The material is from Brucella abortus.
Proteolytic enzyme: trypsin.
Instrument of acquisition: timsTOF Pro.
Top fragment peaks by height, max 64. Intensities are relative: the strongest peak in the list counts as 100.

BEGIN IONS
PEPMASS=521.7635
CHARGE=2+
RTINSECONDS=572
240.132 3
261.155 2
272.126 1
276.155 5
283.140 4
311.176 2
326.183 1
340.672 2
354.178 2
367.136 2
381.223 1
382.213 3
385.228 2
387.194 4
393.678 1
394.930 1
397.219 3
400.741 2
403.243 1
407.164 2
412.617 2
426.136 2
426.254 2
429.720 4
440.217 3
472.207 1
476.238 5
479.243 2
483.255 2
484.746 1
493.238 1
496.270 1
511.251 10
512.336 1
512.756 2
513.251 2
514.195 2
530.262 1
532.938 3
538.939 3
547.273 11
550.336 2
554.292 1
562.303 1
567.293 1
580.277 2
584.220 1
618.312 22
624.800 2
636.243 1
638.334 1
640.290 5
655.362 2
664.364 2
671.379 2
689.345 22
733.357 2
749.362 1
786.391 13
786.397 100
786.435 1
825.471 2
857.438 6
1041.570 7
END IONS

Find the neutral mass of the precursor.
The value is 1041.512 Da, the product of (m/z − 1.00728) and 2.

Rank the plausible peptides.
GGAAPAAAAEEK
Assignment confidence: 0.99

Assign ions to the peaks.
mz,ion
786.397,y8
618.312,y6
689.345,y7
547.273,y5
511.251,internal PAAAAE
857.438,y9
476.238,y4
276.155,y2
387.194,y3-H2O
240.132,internal AAP
512.756,parent-H2O++
354.178,b5
513.251,parent-NH3++
567.293,b8
484.746,y11-NH3++
749.362,b10-H2O
272.126,internal AAE
638.334,b9
326.183,a5

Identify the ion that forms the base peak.
The peak at m/z 786.397 comes from y8, that is, the last 8 residues (PAAAAEEK), charge 1+.

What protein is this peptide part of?
Large ribosomal subunit protein bL12 (rplL, P0A470), residues 44 to 55.

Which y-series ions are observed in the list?
y2, y4, y5, y6, y7, y8 and y9.

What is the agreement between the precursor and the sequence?
Error +3.2 ppm vs. calculated m/z 521.7618.